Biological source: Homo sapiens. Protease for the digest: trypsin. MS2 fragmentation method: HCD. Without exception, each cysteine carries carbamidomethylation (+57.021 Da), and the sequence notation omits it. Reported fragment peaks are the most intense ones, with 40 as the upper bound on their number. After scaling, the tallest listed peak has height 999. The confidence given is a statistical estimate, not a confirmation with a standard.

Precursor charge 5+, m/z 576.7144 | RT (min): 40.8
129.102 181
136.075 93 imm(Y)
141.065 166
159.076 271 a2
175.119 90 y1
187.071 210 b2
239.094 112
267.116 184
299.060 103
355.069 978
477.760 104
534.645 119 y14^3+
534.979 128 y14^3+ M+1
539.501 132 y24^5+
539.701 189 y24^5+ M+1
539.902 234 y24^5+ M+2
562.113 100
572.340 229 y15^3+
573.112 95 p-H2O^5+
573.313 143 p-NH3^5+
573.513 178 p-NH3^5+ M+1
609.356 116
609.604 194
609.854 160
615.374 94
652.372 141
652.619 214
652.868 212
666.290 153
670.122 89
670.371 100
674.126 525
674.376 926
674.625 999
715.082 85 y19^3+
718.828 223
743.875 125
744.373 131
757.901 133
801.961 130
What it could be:
  GESGDYKATQKIAFSATRTINVPLRR (confidence 0.60)
  other (confidence 0.40)
Neutral mass: 2878.536 Da